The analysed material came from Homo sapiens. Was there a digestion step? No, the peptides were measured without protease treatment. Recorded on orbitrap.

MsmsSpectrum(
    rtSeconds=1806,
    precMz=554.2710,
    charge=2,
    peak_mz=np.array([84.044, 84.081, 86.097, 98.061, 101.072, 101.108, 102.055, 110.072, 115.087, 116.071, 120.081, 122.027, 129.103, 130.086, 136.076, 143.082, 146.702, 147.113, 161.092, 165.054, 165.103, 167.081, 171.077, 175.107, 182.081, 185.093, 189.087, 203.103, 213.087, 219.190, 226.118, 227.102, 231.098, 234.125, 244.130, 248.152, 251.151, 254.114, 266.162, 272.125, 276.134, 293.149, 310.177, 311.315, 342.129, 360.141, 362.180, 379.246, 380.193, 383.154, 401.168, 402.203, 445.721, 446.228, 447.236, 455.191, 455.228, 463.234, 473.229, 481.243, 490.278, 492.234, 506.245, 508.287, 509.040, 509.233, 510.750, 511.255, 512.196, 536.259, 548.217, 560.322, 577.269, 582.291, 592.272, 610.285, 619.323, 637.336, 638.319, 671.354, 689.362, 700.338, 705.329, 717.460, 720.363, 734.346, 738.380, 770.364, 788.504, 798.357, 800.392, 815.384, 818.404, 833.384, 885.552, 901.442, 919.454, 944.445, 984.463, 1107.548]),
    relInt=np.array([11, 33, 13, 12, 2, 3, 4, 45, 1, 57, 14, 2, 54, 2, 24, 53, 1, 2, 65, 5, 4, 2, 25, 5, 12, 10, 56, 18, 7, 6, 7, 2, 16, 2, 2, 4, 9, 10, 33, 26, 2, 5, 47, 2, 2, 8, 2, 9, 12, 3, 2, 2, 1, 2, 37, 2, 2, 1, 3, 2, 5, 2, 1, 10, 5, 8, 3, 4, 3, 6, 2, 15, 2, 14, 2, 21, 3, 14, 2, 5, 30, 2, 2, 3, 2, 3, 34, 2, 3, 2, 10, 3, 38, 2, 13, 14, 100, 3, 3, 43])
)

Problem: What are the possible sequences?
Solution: STTEELHKY
Posterior probability: 99%

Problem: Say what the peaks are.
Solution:
mz,ion
182.081,y1
310.177,y2
447.236,y3
560.322,y4
689.362,y5
818.404,y6
919.454,y7
510.750,y8^2
189.087,b2
548.217,b5
798.357,b7
293.149,y2-NH3
671.354,y5-H2O
800.392,y6-H2O
901.442,y7-H2O
171.077,b2-H2O
272.125,b3-H2O
401.168,b4-H2O
161.092,a2
770.364,a7
175.107,TT-CO internal
185.093,TT-H2O internal
203.103,TT internal
213.087,TE-H2O internal
231.098,TE internal
251.151,LH internal
266.162,HK internal
342.129,TEE-H2O internal
360.141,TEE internal
362.180,ELH-H2O internal
379.246,LHK internal
380.193,ELH internal
508.287,ELHK internal
509.233,EELH internal
84.044,imm(E-H2O)
84.081,imm(K-NH3)
86.097,imm(L/I)
101.108,imm(K)
102.055,imm(E)
110.072,imm(H)
136.076,imm(Y)

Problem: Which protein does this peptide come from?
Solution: Kinesin-like protein KIF20A (KIF20A, O95235), residues 705 to 713.